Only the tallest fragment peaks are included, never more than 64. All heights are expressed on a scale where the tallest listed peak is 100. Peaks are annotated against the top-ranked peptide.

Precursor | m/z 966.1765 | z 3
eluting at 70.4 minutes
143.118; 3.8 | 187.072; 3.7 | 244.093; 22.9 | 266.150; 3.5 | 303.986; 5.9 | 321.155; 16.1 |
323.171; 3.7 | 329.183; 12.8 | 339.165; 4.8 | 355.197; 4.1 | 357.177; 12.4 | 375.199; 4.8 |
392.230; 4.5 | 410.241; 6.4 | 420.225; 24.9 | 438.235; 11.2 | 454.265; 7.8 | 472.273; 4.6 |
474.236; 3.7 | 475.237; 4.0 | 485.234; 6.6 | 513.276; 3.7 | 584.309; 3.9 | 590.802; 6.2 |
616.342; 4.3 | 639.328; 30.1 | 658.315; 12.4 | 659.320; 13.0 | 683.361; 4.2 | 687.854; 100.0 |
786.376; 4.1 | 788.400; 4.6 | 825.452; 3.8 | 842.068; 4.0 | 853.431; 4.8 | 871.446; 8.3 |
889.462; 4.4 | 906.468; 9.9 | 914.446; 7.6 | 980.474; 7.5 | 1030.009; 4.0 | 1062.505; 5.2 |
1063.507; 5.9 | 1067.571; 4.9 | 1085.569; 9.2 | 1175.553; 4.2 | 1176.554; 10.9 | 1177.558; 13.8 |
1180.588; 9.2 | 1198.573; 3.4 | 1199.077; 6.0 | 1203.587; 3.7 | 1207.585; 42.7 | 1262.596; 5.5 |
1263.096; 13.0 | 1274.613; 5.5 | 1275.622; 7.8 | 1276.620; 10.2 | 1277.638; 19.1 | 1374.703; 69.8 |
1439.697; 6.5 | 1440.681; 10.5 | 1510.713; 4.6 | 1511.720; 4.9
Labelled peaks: {"143.118": "a2", "329.183": "VTQ internal", "339.165": "PGPS internal", "355.197": "b4-H2O", "438.235": "PGPSV internal", "454.265": "b5-H2O", "472.273": "b5", "513.276": "y5", "584.309": "y6", "590.802": "y11²⁺", "639.328": "y12²⁺", "683.361": "b7-H2O", "687.854": "y13²⁺", "788.400": "b8", "825.452": "y8", "871.446": "b9-H2O", "889.462": "b9", "906.468": "y18²⁺", "1067.571": "b11-H2O", "1085.569": "b11", "1180.588": "y11", "1277.638": "y12", "1374.703": "y13"}
ID: AVTTVTQSTPVPGPSVPPPEELQASPGPR
Certainty: 0.90
Alternative assignments: -
Modifications: none | Elemental formula: C127H206N34O43 | Calculated monoisotopic mass: 2895.4978 Da | Error: +3.4 ppm | Matched intensity: 49% | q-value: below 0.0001 | Protein match: Host cell factor 1 (HCFC1, A0A3Q1NNQ9) | Protein positions: 1440-1468 | Species: Bos taurus | Neutral mass: 2895.508 Da | Residues the ladder does not order: A1-V5, T6-S8, P10-V11, P12-V16, P19-E21, L22-Q23, S25-R29
Probable second peptide in the scan: DAGIQPEEVSYINAHATSTPLGDAAENK, 3+, precursor 966.80. Ions: b2 187.072, b3 244.093, b4 357.177, b5 485.234, y12 1203.587, y13 1274.613

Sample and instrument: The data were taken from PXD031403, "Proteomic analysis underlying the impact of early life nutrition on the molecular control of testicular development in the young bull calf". The sample was sourced from Bos taurus. Sample details: material: testes parenchyma. Protease: trypsin. Acquired on Q Exactive with HCD.